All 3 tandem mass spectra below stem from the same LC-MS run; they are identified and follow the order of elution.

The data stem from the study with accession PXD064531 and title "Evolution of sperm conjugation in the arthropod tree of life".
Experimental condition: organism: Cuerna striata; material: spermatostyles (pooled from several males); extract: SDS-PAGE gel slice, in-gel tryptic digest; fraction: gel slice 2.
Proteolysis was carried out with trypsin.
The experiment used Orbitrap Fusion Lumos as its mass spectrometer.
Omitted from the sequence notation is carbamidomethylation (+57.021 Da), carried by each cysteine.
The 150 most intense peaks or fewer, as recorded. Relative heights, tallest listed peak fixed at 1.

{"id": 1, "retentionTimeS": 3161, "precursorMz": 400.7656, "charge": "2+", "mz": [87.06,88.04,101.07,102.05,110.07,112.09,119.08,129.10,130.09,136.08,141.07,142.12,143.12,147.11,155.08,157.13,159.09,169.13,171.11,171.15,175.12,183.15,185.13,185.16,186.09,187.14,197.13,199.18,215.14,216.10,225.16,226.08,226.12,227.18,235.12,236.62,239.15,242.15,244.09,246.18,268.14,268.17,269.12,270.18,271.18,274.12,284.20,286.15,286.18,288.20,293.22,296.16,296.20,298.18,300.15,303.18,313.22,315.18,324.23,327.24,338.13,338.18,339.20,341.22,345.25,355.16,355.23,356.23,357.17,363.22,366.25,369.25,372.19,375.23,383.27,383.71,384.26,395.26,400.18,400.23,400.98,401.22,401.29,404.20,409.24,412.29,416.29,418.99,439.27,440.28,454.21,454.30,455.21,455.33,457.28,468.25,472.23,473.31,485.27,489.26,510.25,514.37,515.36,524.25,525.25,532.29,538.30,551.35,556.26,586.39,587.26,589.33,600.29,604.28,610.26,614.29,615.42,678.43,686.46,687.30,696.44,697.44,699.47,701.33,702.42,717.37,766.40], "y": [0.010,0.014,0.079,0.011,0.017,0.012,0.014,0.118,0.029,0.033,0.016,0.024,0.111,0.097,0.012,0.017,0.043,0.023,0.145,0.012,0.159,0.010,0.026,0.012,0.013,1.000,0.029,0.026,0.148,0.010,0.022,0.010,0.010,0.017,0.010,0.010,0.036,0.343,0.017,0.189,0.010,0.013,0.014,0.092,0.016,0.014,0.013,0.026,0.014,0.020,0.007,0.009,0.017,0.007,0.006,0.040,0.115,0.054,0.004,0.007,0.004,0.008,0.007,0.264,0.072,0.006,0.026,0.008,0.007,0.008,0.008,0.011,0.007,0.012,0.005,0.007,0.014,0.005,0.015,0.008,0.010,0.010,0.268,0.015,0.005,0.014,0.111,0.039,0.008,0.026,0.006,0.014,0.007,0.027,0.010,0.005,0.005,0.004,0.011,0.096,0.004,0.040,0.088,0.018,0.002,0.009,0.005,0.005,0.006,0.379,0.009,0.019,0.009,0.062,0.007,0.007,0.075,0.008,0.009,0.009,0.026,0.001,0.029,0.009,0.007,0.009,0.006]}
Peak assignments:
  187.14 a2
  586.39 y6
  242.15 AVA internal
  341.22 AVAV internal
  246.18 y2
  215.14 b2
  171.11 AV internal
  129.10 y1-18
  143.12 AV-28 internal
  416.29 y4
  147.11 y1
  270.18 VAV internal
  515.36 y5
  345.25 y3
  197.13 b2-18
  130.09 y1-17
  699.47 y7
  355.23 LAVA internal
  185.13 LA internal
  157.13 LA-28 internal
  286.18 b3
  284.20 LAV internal
  268.17 b3-18
  369.25 VAVV internal
  327.24 y3-18
Suggested sequence: TLAVAVVK (high, 99%)
Modified residues: none
Precursor error: -0.1 ppm
Protein: Transferrin-like domain-containing protein (g.39936, A0A1B6FGR9)
Likely interfering peptide: NATILIR, 2+, precursor 400.75. Ions: y1 175.12, b2 186.09, y2 288.20, y3 401.29, y4 514.37, y5 615.42, y6 686.46

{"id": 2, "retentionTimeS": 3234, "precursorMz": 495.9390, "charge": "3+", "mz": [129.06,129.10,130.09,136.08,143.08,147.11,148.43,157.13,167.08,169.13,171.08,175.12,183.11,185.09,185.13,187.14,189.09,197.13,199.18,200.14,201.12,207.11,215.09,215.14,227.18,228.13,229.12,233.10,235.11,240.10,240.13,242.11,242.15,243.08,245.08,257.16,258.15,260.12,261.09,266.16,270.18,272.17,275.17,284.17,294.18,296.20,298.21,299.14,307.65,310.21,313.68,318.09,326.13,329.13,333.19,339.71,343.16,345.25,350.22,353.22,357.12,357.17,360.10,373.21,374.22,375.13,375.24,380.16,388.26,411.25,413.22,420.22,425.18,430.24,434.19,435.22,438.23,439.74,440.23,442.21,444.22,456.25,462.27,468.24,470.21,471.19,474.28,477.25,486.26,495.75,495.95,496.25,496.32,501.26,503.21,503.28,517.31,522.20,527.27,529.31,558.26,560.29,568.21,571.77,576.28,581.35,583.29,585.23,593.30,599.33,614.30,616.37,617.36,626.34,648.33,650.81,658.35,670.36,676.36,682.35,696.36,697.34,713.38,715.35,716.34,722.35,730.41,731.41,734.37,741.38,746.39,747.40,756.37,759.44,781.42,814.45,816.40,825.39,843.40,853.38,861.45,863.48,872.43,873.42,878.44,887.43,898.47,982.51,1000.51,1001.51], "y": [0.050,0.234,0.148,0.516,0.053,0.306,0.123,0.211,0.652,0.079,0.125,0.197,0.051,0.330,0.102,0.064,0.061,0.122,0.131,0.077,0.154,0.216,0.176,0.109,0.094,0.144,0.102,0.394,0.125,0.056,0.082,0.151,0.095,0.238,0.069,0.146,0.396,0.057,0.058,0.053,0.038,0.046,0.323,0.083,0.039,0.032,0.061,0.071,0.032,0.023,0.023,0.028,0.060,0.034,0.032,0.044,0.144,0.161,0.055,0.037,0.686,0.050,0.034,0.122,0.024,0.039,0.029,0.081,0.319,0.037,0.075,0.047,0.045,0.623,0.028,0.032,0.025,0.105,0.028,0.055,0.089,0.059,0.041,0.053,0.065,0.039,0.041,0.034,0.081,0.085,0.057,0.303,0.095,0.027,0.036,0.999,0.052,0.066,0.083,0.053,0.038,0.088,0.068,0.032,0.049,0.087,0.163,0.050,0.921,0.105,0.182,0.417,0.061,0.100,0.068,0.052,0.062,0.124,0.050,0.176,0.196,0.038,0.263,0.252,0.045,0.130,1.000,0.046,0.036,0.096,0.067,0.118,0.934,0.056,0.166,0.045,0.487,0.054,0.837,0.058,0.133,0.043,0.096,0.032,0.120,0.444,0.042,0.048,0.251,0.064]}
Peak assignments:
  816.40 y8
  887.43 y9
  715.35 y7
  1000.51 y10
  175.12 y1
  614.30 y6
  242.11 b3-18
  171.08 b2-18
  373.21 b4
  444.22 y9(2+)
  527.27 y5
  299.14 y6-17(2+)
  189.09 b2
  260.12 b3
  982.51 y10-18
  697.34 y7-18
  307.65 y6(2+)
  333.19 y3
  374.22 b4 M+1
Suggested sequence: STAILLATTSGHSAR (fairly high, 90%)
Modified residues: none
Precursor error: +0.3 ppm

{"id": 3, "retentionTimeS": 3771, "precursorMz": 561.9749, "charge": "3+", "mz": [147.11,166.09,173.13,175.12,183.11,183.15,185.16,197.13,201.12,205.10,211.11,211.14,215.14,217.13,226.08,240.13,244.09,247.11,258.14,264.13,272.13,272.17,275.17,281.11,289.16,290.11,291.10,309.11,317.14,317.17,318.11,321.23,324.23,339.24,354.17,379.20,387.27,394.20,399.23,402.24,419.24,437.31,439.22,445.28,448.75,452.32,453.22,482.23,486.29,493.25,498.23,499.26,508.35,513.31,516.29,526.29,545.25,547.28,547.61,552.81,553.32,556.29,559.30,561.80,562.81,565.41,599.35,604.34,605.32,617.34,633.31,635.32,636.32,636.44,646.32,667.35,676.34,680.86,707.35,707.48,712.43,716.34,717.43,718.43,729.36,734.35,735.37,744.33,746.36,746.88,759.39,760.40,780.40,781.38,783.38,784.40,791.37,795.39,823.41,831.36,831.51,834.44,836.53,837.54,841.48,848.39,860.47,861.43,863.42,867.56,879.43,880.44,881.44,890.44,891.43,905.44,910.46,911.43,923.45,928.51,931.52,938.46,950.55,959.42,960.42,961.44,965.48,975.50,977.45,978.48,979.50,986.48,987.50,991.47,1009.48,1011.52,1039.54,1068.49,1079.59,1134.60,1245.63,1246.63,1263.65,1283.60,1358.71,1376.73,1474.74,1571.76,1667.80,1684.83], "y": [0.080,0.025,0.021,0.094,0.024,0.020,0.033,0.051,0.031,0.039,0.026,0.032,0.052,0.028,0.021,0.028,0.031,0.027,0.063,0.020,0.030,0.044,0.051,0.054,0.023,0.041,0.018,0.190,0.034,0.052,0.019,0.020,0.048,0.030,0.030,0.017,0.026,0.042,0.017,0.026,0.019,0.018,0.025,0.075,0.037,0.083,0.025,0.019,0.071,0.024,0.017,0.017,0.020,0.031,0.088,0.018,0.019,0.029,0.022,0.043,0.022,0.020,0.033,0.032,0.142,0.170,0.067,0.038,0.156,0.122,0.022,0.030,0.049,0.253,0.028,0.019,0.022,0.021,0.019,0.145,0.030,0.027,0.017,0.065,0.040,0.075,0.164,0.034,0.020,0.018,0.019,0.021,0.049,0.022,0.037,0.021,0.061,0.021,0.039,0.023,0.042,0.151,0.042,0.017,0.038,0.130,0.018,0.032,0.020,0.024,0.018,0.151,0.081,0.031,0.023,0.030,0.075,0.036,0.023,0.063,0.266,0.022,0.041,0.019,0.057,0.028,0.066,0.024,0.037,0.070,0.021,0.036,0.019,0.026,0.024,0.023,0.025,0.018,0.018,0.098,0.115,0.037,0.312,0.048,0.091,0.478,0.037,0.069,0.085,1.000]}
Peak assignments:
  636.44 b6
  565.41 b5
  707.48 b7
  848.39 y7
  452.32 b4
  147.11 y1
  445.28 y4
  734.35 y6
  258.14 y2-17
  275.17 y2
  324.23 PLL internal
  836.53 b8
  339.24 b3
  716.34 y6-18
  831.36 y7-17
  760.40 b14-18(2+)
  508.35 PLLLA internal
  321.23 b3-18
  959.42 y8-18
  437.31 PLLL internal
Suggested sequence: KPLLLAAENECGIQK (high, 99%)
Modified residues: only the fixed ones
Precursor error: +0.2 ppm
Protein: Uncharacterized protein (g.12605, A0A1B6F004)